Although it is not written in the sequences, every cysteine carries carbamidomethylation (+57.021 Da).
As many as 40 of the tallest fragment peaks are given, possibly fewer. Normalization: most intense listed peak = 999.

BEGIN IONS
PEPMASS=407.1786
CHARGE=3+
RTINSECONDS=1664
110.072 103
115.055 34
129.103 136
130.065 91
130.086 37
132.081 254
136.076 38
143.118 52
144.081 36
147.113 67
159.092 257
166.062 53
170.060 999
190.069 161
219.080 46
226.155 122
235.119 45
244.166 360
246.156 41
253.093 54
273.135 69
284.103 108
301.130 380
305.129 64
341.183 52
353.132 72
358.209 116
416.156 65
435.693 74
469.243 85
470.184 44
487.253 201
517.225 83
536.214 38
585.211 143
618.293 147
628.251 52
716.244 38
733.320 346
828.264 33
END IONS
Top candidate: WYHDMENPK (prob. 0.99)
Modified residues: none
Formula: C55H74N14O16S
Intensity explained: 44%
From protein: Biotinidase (BTD, P43251)
Precursor neutral mass: 1218.514 Da
Ion assignments: 110.07: immonium H | 129.10: y1-H2O | 130.09: y1-NH3 | 136.08: immonium Y | 147.11: y1 | 159.09: immonium W | 226.16: y2-H2O | 244.17: y2 | 341.18: y3-NH3 | 358.21: y3 | 416.16: int. YHD | 435.69: y7^2+ | 469.24: y4-H2O | 487.25: y4 | 517.23: y8^2+ | 618.29: y5 | 733.32: y6

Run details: The sample was prepared from Homo sapiens. How were the ions fragmented? By HCD.